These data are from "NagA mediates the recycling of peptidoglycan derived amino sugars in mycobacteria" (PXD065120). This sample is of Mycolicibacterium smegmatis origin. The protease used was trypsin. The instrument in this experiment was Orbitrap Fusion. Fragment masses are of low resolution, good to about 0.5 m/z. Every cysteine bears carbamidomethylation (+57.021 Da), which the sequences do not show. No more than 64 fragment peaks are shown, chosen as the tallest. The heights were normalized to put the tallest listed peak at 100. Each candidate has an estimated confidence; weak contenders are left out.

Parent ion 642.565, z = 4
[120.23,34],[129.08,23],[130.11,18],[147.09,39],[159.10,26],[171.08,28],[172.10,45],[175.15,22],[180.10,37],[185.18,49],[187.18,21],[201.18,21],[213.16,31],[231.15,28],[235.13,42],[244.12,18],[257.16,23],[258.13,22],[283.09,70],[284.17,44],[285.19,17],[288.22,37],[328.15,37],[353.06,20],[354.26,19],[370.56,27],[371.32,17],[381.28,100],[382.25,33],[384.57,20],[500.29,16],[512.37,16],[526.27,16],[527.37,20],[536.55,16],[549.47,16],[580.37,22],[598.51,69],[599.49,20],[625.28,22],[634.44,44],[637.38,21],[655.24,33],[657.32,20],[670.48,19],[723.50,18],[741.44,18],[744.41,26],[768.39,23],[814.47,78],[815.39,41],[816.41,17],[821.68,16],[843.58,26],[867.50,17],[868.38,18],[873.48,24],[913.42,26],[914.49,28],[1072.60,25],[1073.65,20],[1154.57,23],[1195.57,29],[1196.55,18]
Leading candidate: LM(ox)AGHELVTEGFAPGQVGSSAMPHK (0.99)
Modifications: oxidation on M2; Molecular formula: C111H175N31O35S2; Monoisotopic mass: 2566.2308 Da; Matched intensity: 40%; Bond coverage: 13 of 24; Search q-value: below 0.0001; Protein: Adenylosuccinate lyase (purB, A0R4I6); Organism: Mycolicibacterium smegmatis; Observed mass: 2566.231 Da; Order taken from the database: L1-H5, T9-E10, F12-A13, P14-Q16, G18-A21
Annotation:
120.23	imm. F
129.08	y1-H2O
147.09	y1
284.17	y2
328.15	b6 2+
381.28	y3
382.25	y3 13C
512.37	y4
526.27	b5
549.47	b10 2+
598.51	y12 2+
655.24	b6
768.39	b7
814.47	y8
815.39	y8 13C
867.50	b8
868.38	b17-H2O 2+
913.42	y9
1154.57	b11
1195.57	y12
1196.55	y12 13C